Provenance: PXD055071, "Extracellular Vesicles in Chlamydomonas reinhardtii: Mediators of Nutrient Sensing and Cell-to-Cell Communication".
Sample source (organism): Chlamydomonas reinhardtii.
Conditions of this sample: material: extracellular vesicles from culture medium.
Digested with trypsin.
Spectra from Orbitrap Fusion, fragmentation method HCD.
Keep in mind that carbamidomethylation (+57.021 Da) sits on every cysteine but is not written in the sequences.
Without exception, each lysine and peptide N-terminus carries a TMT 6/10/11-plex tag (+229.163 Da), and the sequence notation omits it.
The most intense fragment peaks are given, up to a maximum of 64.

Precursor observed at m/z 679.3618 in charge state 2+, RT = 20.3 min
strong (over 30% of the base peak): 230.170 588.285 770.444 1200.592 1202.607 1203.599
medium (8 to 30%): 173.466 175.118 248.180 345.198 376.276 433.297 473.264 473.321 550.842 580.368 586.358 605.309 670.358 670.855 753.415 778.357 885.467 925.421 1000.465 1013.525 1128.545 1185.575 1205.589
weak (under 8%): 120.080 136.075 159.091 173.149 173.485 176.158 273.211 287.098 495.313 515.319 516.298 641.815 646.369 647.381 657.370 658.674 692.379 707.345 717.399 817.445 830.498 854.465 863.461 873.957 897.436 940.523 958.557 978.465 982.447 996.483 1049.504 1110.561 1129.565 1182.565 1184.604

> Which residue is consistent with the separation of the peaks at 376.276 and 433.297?
A gap of 57.021 fits glycine (G), residue mass 57.021.

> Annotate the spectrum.
120.080,imm F
159.091,imm W
230.170,intact tag
345.198,b_1
376.276,y_1
433.297,y_2
580.368,y_3
588.285,b_3
670.358,prec-H2O^2
670.855,prec-NH3^2
753.415,y_4-NH3
770.444,y_4
778.357,b_4
885.467,y_5
897.436,a_5
925.421,b_5
982.447,b_6
1013.525,y_6

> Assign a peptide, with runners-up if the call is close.
DQDW[Trp->Kynurenin]FGK
Probability correct: 0.90
Alternative assignments: none

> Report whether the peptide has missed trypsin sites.
No site was missed.

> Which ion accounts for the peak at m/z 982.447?
m/z 982.447 represents b_6, namely the first 6 residues (DQDWFG), charge 1+.